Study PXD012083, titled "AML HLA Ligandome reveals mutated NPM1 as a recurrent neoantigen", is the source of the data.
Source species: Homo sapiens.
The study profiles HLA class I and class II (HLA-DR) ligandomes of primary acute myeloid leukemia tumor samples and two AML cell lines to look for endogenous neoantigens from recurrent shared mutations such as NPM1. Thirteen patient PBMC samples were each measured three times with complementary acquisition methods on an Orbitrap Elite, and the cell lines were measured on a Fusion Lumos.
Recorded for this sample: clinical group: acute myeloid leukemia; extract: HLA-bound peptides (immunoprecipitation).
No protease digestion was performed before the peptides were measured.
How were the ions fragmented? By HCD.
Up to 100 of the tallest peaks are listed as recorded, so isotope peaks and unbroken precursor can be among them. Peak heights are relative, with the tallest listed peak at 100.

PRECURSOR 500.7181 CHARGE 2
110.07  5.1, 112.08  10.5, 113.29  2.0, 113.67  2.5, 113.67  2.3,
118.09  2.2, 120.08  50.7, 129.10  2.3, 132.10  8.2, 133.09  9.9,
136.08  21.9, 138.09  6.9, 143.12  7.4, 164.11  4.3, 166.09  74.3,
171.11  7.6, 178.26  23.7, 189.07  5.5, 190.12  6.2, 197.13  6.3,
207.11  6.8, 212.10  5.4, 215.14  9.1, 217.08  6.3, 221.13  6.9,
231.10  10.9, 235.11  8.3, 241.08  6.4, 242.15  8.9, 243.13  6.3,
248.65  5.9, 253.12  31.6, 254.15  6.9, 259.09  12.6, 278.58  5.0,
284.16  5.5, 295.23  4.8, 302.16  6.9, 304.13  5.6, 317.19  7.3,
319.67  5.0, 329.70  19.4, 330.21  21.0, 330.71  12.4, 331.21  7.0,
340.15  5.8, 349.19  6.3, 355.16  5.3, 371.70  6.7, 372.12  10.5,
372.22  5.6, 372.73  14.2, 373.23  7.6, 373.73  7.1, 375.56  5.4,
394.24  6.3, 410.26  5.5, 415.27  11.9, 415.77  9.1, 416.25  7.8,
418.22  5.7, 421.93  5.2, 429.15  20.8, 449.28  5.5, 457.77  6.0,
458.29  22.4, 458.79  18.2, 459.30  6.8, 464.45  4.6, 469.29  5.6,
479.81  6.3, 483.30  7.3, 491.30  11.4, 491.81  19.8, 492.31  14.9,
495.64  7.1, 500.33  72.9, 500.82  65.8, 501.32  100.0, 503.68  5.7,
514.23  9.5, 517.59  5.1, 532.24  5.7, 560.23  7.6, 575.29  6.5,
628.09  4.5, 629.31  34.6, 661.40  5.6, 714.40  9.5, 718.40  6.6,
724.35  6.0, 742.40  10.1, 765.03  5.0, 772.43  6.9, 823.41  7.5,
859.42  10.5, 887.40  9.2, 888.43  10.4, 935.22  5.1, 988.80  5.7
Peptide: EEMGLTSSF
ID confidence: 98%
Modified residues: none
Precursor error: -0.3 ppm
Explained intensity: 20%
Protein match: Metal regulatory transcription factor 1 (MTF1, Q14872)
Measured neutral mass: 999.422 Da
Stretches of unproven order: M3-T6
Fragment annotation: 166.09 = y1, 120.08 = immonium F, 253.12 = y2, 429.15 = b4-H2O, 259.09 = b2, 231.10 = a2, 372.12 = b3-H2O, 235.11 = y2-H2O, 302.16 = internal MGL, 241.08 = b2-H2O, 340.15 = y3